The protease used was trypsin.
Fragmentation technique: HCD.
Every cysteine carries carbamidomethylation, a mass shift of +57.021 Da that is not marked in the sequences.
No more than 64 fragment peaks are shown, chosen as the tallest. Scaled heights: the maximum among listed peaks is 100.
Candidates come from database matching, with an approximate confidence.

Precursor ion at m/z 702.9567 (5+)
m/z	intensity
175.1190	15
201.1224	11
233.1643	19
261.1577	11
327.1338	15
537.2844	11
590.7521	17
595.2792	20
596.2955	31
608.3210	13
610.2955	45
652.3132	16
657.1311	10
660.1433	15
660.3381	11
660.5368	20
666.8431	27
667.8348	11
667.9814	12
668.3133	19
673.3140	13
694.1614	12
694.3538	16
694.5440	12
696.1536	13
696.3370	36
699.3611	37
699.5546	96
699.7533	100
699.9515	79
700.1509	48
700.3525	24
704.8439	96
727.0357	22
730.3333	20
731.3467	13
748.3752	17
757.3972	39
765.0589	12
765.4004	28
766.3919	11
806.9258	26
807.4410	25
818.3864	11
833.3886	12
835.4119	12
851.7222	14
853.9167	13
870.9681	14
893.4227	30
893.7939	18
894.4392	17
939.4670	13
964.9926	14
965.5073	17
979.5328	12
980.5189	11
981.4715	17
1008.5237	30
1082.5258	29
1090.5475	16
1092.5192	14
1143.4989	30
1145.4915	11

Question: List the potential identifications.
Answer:
1. VDYNRLGYTHLYSSTQVSVRPLQHTQYER: 99%

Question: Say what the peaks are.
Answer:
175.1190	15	y1
201.1224	11	n/a
233.1643	19	n/a
261.1577	11	n/a
327.1338	15	n/a
537.2844	11	n/a
590.7521	17	n/a
595.2792	20	y4
596.2955	31	n/a
608.3210	13	n/a
610.2955	45	b10(2+)
652.3132	16	n/a
657.1311	10	n/a
660.1433	15	n/a
660.3381	11	n/a
660.5368	20	n/a
666.8431	27	b11(2+)
667.8348	11	n/a
667.9814	12	n/a
668.3133	19	n/a
673.3140	13	n/a
694.1614	12	n/a
694.3538	16	n/a
694.5440	12	n/a
696.1536	13	n/a
696.3370	36	y5
699.3611	37	parent-H2O(5+)
699.5546	96	parent-NH3(5+)
699.7533	100	parent-NH3(5+)+i
699.9515	79	parent-NH3(5+)+2i
700.1509	48	parent-NH3(5+)+3i
700.3525	24	n/a
704.8439	96	n/a
727.0357	22	y18(3+)
730.3333	20	n/a
731.3467	13	n/a
748.3752	17	b12(2+)
757.3972	39	y12(2+)
765.0589	12	n/a
765.4004	28	n/a
766.3919	11	n/a
806.9258	26	y13(2+)
807.4410	25	n/a
818.3864	11	n/a
833.3886	12	y6
835.4119	12	b14(2+)
851.7222	14	n/a
853.9167	13	n/a
870.9681	14	y14(2+)
893.4227	30	n/a
893.7939	18	n/a
894.4392	17	n/a
939.4670	13	n/a
964.9926	14	y16(2+)
965.5073	17	n/a
979.5328	12	n/a
980.5189	11	n/a
981.4715	17	b8
1008.5237	30	y17(2+)
1082.5258	29	b9
1090.5475	16	n/a
1092.5192	14	b19(2+)
1143.4989	30	n/a
1145.4915	11	n/a

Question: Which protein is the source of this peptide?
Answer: Dolichyl-diphosphooligosaccharide--protein glycosyltransferase 48 kDa subunit (DDOST, P39656), residues 392 to 420.

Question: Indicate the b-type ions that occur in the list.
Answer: b8, b9, b10, b11, b12, b14 and b19.

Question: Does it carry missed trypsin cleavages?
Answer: The missed-cleavage count is 1, with no cut after R5.

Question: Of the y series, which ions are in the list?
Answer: y1, y4, y5, y6, y12, y13, y14, y16, y17 and y18.